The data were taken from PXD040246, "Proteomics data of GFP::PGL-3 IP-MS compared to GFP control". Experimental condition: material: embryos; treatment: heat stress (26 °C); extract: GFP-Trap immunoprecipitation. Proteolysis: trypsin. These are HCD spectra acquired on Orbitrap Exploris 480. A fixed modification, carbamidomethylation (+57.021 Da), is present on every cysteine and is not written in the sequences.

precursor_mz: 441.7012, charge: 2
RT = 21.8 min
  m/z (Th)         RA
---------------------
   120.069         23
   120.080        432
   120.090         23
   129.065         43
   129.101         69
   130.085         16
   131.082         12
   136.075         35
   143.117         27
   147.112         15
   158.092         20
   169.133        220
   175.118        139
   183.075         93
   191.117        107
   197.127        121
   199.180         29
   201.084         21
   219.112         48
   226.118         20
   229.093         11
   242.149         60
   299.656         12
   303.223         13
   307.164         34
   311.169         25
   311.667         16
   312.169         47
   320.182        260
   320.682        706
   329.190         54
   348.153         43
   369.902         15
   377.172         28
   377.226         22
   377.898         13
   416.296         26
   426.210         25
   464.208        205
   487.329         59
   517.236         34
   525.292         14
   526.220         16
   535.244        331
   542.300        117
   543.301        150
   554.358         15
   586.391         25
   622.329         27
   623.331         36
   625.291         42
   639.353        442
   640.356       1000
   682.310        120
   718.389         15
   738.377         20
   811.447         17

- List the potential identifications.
  1) [Acetyl]-SAFASSDR: very high

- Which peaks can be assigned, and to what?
  175.118 y1, 377.172 y3, 464.208 y4, 535.244 y5, 682.310 y6, 201.084 b2, 348.153 b3, 158.092 y1-17, 517.236 y5-18, 183.075 b2-18, 120.080 imm. F